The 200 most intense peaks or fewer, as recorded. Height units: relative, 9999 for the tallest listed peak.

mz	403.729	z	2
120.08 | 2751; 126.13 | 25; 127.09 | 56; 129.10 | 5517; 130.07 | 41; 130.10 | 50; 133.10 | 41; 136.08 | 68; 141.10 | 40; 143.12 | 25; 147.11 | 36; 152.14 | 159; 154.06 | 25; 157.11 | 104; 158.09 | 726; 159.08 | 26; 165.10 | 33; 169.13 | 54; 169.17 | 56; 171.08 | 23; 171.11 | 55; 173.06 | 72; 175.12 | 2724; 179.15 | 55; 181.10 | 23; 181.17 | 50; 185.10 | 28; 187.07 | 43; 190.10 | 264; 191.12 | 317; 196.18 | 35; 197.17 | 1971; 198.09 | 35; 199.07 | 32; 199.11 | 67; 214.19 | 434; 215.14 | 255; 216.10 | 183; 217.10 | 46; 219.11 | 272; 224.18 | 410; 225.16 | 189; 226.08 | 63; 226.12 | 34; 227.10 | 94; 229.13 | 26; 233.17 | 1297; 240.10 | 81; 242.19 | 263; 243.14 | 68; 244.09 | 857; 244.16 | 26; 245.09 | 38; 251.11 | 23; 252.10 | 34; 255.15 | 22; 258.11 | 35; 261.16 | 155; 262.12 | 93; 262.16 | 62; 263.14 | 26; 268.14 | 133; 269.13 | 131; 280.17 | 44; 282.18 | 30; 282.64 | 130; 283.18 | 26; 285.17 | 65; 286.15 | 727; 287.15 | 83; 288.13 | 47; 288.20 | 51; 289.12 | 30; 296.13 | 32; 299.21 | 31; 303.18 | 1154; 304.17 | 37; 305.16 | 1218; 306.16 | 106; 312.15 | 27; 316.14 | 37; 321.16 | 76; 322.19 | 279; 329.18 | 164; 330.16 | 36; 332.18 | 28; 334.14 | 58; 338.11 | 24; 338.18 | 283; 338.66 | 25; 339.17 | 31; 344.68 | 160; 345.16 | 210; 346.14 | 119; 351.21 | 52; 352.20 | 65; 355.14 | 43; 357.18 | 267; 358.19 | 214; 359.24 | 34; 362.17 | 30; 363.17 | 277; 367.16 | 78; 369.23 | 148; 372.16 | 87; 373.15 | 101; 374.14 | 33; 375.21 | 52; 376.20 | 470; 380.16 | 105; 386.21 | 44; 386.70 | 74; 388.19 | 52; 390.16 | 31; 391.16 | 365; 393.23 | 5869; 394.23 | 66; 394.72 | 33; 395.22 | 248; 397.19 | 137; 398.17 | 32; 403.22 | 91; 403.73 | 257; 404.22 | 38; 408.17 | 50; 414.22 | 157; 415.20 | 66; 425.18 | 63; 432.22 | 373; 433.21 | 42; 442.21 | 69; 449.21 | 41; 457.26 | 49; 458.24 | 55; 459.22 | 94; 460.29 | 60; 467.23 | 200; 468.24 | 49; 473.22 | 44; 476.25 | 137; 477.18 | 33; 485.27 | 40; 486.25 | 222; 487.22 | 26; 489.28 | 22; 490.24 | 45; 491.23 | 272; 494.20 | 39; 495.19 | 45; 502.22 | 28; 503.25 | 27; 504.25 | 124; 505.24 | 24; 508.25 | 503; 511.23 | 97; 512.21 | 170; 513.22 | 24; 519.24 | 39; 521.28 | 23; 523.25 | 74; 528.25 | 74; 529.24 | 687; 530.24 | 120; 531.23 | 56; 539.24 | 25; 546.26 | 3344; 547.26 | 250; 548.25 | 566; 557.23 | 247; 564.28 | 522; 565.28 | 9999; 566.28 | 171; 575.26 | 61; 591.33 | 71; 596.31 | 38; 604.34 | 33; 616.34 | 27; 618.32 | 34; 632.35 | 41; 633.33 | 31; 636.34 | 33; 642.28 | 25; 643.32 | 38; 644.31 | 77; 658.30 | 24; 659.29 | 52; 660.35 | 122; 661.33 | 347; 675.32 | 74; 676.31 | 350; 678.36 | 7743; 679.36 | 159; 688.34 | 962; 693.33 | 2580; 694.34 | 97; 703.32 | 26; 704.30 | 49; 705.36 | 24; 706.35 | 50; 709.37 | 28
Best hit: KIGDAFR
Estimated probability: 0.99
Calculated monoisotopic mass: 805.4446 Da
Backbone bonds with an ion: 6 of 6
From protein: Alpha-aminoadipic semialdehyde dehydrogenase (Aldh7a1, Q9DBF1)
Order not shown by the fragments: none
Labelled peaks:
120.08 imm. F
143.12 internal IG-CO
157.11 y1-H2O
158.09 y1-NH3
159.08 internal DA-CO
171.11 internal IG
173.06 internal GD
175.12 y1
187.07 internal DA
191.12 internal AF-CO
199.11 b4-NH3++
214.19 a2
219.11 internal AF
224.18 b2-H2O
225.16 b2-NH3
242.19 b2
243.14 b5++
244.09 internal GDA
282.18 b3-NH3
299.21 b3
305.16 y2-NH3
322.19 y2
334.14 internal DAF
357.18 internal IGDA
375.21 y3-H2O
376.20 y3-NH3
391.16 internal GDAF
393.23 y3
394.23 y3 M+1
394.72 prec-H2O++
395.22 prec-NH3++
403.73 prec++
468.24 b5-NH3
490.24 y4-H2O
491.23 y4-NH3
508.25 y4
548.25 y5-NH3
565.28 y5
566.28 y5 M+1
632.35 b6
660.35 y6-H2O
661.33 y6-NH3
678.36 y6
679.36 y6 M+1

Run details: The biological source of the sample is Mus musculus. Cleavage enzyme: trypsin. Instrument: Orbitrap Fusion Lumos, HCD.